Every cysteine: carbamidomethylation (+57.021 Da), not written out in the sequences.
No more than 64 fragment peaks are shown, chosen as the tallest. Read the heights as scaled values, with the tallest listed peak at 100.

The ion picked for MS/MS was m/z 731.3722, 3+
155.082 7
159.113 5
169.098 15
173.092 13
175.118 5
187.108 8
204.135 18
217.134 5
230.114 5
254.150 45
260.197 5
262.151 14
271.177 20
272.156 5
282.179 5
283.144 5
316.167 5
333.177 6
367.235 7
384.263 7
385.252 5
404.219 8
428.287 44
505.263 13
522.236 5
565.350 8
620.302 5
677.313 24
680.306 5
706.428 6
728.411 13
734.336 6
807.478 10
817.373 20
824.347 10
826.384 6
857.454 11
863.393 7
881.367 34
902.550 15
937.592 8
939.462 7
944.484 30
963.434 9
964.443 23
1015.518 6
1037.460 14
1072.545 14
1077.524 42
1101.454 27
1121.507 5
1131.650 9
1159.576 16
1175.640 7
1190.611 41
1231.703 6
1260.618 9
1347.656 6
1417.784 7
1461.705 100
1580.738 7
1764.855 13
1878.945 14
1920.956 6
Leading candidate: ATVILAHTIK(carb)GYGM(ox)GDTAEGK (90%)
PTMs: carbamylation on K10 and oxidation on M14
Molecular formula: C94H154N26O32S
Calculated mass: 2191.0943 Da
Explained intensity: 34%
Bond coverage: 12 of 20
Stretches of unproven order: A1-T2, I4-H7, I9-K10, G11-Y12, G15-D16, G20-K21
Fragment ions:
155.082 b2-H2O
173.092 b2
187.108 y2-NH3
204.135 y2
254.150 b3-H2O
333.177 y3
367.235 b4-H2O
404.219 y4
505.263 y5
677.313 y7
706.428 b7
807.478 b8
817.373 y9-CH4SO
824.347 y8
881.367 y9
902.550 b9-H2O
1037.460 y11-CH4SO
1101.454 y11
1131.650 b11-NH3
1920.956 y18

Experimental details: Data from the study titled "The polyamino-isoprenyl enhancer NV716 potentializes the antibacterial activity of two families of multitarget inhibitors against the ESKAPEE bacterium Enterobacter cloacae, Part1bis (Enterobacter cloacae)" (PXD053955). Sample: Enterobacter cloacae. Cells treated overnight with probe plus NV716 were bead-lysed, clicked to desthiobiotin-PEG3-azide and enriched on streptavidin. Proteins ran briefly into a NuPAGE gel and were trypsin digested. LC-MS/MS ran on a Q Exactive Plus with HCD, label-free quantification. Recorded for this sample: strain: ATCC 23355; material: cell lysate; extract: streptavidin enrichment of click-labelled proteins. Digestion enzyme: trypsin. The measurements were made on Q Exactive Plus. Where isotope peaks gave a fragment's charge, it was converted to its singly charged m/z.